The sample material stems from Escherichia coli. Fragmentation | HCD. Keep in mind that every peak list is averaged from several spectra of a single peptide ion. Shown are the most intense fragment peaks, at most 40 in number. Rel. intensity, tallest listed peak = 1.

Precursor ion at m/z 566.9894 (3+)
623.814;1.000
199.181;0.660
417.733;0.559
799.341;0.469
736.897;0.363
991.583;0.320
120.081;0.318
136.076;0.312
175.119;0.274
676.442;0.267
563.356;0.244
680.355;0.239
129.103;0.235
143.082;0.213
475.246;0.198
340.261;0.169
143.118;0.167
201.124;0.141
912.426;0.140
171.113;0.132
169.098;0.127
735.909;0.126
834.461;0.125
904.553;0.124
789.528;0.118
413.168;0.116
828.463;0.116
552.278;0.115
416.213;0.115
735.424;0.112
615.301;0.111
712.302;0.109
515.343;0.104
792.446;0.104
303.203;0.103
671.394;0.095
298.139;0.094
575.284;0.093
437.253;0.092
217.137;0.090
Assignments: imm F (120.081); int(PA) (169.098); y1 (175.119); a2 (199.181); int(PAE) (298.139); b3 (340.261); int(PAEN[Deamidated]) (413.168); y7++ (417.733); y8++ (475.246); y4 (515.343); y10++ (575.284); y11-NH3++ (615.301); y11++ (623.814); y12++ (680.355); y13++ (736.897); y7 (834.461)
Candidate sequences:
1. LIILPAEN[Deamidated]GFDALRR: 99%
Source protein: Cytosine deaminase (codA, P25524)
Protein positions: 377-391
Residues the ladder does not order: A6-E7, G9-D11, A12-R14